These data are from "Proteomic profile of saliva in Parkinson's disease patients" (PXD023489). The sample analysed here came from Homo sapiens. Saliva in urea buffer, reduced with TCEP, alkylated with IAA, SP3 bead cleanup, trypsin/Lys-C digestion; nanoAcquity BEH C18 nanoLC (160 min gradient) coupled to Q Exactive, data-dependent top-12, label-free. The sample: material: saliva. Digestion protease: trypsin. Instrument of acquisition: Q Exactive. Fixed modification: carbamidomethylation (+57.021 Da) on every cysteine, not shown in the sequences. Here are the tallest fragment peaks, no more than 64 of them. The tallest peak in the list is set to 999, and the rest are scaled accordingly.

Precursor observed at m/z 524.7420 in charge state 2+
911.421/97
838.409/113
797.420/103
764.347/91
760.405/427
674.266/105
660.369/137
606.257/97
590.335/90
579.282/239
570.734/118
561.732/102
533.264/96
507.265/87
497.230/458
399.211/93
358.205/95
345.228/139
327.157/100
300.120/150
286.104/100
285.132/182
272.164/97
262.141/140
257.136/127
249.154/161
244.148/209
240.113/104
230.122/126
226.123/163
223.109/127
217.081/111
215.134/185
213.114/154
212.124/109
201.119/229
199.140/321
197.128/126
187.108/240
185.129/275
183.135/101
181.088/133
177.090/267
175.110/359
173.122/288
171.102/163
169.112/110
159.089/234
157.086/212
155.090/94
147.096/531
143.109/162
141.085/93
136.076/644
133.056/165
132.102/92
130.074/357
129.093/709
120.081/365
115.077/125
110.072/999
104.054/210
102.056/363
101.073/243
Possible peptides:
1. HFMEEIDK, probability 35%
Measured neutral mass: 1047.469 Da
Peak labels:
110.072	immonium H
120.081	immonium F
102.056	immonium E
104.054	immonium M
285.132	b2
262.141	y2
257.136	a2
674.266	b5
911.421	y7
764.347	y6